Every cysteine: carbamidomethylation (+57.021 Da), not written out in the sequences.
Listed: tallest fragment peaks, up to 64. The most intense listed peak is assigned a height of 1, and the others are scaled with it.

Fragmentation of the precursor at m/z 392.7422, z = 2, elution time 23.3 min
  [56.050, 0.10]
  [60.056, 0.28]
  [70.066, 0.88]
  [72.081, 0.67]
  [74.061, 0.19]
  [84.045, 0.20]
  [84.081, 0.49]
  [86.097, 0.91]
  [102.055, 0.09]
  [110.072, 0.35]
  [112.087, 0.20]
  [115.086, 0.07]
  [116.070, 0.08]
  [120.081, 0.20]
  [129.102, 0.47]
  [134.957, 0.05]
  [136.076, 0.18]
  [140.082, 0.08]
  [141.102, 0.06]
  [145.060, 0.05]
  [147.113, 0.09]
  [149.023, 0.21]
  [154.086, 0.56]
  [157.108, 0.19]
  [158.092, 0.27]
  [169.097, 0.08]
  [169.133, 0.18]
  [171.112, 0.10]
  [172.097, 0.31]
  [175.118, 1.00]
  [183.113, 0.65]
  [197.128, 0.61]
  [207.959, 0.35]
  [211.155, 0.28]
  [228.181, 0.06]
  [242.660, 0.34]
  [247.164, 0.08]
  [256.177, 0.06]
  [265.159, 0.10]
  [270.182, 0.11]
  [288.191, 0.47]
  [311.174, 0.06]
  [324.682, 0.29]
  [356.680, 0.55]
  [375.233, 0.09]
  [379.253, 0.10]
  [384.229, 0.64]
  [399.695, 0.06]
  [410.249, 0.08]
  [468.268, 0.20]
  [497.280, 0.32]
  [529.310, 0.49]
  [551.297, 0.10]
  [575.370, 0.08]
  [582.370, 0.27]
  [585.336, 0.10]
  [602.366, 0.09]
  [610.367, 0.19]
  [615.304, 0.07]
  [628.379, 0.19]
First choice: RVPGSIR
Chance of being right: 98%
Lower-ranked matches: none
Chemical formula: C33H61N13O9; Error: -2.1 ppm; Bonds covered: 5 of 6; Precursor neutral mass: 783.470 Da; Residues the ladder does not order: P3-G4
Peak annotations:
ion	m/z
immonium P	70.07
immonium V	72.08
immonium L/I	86.10
immonium R-NH3	112.09
y1-H2O	157.11
y1-NH3	158.09
y1	175.12
a2	228.18
b2	256.18
y5²⁺	265.16
y3	375.23
parent-NH3²⁺	384.23
b4	410.25
b5	497.28
y5	529.31
a6	582.37
b6	610.37
y6	628.38

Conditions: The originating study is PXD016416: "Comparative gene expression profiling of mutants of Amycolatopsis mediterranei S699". The sample was sourced from Amycolatopsis mediterranei S699. Digestion of the proteins employed trypsin. Spectra from Q Exactive.